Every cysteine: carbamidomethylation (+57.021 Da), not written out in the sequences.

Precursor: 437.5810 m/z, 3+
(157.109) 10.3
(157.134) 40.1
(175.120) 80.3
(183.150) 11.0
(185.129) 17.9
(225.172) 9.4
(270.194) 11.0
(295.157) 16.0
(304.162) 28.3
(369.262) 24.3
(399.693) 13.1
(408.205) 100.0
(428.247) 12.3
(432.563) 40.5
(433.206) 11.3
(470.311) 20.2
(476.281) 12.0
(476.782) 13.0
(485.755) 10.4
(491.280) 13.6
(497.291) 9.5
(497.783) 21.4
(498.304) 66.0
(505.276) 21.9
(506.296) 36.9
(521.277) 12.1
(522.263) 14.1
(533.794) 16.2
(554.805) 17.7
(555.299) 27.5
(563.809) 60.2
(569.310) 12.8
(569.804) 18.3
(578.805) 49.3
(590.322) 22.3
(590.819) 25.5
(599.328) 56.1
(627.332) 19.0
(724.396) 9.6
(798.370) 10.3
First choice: LADGAARPVERR, probability 90%
Modified residues: none
Error: -0.2 ppm
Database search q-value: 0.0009
Protein match: PAN domain protein (SPO0133, Q5LWT4)
Protein positions: 804-815
Observed mass: 1309.721 Da
Order not shown by the fragments: G4-R11
Fragment matches:
175.120,y1
506.296,y9 2+
563.809,y10 2+
599.328,y11 2+
185.129,b2
157.109,y1-H2O
497.291,y9-H2O 2+
497.783,y9-NH3 2+
554.805,y10-H2O 2+
555.299,y10-NH3 2+
590.322,y11-H2O 2+
590.819,y11-NH3 2+
157.134,a2
Probable second peptide in the scan: RIVEPEREER (3+), giving b2 270.194, y2 304.162, b3 369.262, y3 433.206, b4 498.304, b6 724.396

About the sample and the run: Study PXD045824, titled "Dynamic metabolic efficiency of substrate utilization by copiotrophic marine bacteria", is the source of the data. Species in the dataset: Alteromonas macleodii and Ruegeria pomeroyi DSS-3. Sample conditions: strain: DSS-3; material: cells; medium: acetate. Proteins were digested with trypsin. Analysis was carried out on Orbitrap Fusion.